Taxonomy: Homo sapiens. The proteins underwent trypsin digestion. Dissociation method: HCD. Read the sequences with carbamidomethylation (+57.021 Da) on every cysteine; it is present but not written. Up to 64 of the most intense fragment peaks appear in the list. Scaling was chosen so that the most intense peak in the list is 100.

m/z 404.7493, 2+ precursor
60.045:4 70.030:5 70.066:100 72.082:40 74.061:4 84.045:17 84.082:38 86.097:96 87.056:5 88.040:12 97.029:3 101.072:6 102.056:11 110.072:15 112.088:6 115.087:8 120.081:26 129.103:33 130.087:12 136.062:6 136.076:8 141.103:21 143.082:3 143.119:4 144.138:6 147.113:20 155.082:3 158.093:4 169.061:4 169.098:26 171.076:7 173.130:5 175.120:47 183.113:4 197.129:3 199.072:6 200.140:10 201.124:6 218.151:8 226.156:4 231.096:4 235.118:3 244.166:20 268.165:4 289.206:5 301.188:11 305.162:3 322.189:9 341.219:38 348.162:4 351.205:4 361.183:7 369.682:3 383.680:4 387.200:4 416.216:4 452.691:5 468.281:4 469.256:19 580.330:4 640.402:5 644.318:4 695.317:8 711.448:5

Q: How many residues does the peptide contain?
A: Number of residues: 8.

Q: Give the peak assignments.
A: y1 (147.113), y2 (244.166), y3 (341.219), y6 (640.402), y7 (711.448), b2 (169.098), b3 (268.165), b5 (468.281), y1-H2O (129.103), y1-NH3 (130.087), y2-H2O (226.156), a2 (141.103), internal SL-CO (173.130), internal SL-H2O (183.113), internal SL (201.124), immonium S (60.045), immonium P (70.066), immonium V (72.082), immonium K-NH3 (84.082), immonium L/I (86.097)

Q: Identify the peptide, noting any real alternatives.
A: PAVSLPPK, probability 0.99